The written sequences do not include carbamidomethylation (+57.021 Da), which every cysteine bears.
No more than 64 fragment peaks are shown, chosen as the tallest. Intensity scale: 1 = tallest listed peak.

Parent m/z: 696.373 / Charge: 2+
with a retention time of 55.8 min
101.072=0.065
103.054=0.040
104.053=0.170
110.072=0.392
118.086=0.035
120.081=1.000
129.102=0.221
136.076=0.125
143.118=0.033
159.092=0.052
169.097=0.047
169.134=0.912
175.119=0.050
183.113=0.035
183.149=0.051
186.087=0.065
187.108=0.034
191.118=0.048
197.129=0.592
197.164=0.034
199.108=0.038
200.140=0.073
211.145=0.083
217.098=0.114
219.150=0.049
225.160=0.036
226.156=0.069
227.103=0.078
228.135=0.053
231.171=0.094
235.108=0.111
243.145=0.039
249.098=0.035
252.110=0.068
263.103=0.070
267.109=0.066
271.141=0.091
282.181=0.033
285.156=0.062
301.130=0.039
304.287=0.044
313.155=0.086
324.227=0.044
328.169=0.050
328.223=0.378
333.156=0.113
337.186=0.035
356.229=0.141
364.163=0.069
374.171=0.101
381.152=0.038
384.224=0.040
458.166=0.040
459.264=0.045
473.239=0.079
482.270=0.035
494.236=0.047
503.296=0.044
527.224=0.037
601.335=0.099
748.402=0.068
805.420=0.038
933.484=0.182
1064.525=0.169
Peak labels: 120.081 immonium F, 328.223 y3, 933.484 b8, 104.053 immonium M, 1064.525 b9, 333.156 int. FGQ, 374.171 int. PEF, 601.335 b5, 231.171 y2, 473.239 int. PEFV, 226.156 b2, 748.402 b6, 101.072 immonium Q, 328.169 int. MPV, 459.264 y4, 805.420 b7, 337.186 b3-18
Assignment: KPEFVFGQMPVL
Reliability: firm
Modified residues: none
Elemental formula: C67H102N14O16S
Observed mass: 1390.731 Da
Order taken from the database: K1-P2, E3-V5, V11-L12

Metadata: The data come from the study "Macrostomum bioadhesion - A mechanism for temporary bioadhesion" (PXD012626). Sample organism: Macrostomum lignano. Sample details: strain: DV1. The protease used was trypsin. The measurements used Q Exactive as the mass spectrometer and HCD for fragmentation.